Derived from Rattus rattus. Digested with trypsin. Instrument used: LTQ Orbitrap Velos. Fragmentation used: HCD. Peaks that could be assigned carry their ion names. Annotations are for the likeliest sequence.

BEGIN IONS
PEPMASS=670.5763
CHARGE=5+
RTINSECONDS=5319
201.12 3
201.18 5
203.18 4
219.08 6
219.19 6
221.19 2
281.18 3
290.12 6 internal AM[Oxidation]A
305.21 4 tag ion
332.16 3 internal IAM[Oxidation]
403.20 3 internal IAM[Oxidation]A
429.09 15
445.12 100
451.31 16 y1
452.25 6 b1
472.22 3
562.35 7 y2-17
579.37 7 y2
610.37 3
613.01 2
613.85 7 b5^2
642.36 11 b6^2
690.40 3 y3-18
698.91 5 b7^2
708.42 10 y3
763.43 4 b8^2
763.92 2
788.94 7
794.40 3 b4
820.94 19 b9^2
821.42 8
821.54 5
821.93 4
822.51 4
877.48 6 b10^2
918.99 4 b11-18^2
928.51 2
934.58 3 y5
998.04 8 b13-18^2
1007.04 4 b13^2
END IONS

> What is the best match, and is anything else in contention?
[iTRAQ8plex]-M[Oxidation]LNDK[iTRAQ8plex]GLEDITASIAM[Oxidation]AIIEQK[iTRAQ8plex]
Assignment confidence: 0.99
Competing matches: -